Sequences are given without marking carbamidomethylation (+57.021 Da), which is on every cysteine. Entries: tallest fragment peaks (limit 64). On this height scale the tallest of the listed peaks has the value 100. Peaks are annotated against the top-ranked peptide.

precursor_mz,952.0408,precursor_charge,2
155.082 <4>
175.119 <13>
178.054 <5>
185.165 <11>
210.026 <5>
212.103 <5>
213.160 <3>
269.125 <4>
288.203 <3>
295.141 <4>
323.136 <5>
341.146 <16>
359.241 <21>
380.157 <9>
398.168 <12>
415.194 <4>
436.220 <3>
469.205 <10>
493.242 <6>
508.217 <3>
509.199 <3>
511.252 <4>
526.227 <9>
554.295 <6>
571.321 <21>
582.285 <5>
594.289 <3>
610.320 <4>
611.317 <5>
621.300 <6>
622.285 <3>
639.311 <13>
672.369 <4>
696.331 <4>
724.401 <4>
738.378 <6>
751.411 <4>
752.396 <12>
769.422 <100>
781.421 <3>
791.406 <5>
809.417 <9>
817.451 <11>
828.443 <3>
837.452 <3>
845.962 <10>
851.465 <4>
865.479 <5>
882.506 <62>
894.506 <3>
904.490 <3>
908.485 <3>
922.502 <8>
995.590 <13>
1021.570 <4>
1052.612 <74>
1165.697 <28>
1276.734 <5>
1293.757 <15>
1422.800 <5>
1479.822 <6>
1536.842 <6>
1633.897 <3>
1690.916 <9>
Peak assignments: 175.119 (y1+), 288.203 (y2+), 359.241 (y3+), 571.321 (y5+), 672.369 (y6+), 769.422 (y7+), 882.506 (y8+), 995.590 (y9+), 1052.612 (y10+), 1165.697 (y11+), 1293.757 (y12+), 1422.800 (y13+), 1479.822 (y14+), 1536.842 (y15+), 1633.897 (y16+), 817.451 (y16++), 1690.916 (y17+), 845.962 (y17++), 213.160 (b2+), 610.320 (b7+), 738.378 (b8+), 851.465 (b9+), 908.485 (b10+), 1021.570 (b11+), 554.295 (y5-NH3+), 751.411 (y7-H2O+), 752.396 (y7-NH3+), 865.479 (y8-NH3+), 1276.734 (y12-NH3+), 837.452 (y17-NH3++), 185.165 (a2+), 155.082 (int GP), 212.103 (int GPG), 269.125 (int GPGG), 341.146 (int PGGE), 469.205 (int PGGEQ)
Putative IDs:
  VIGPGGEQLGILPTPDALR (very strong)
PTMs: none
Formula: C85H143N23O26
Monoisotopic mass: 1902.0575 Da
Precursor error: +5.0 ppm
Share of listed intensity explained: 77%
Protein: Translation initiation factor IF-3 (infC, A0A0S4KP67)
Organism: Candidatus Nitrospira
Residues the ladder does not order: V1-I2, P15-D16

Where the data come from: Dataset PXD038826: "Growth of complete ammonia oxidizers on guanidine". Sample species: Candidatus Nitrospira inopinata. Protease for the digest: trypsin. Acquisition details: instrument Q Exactive HF, fragmentation HCD.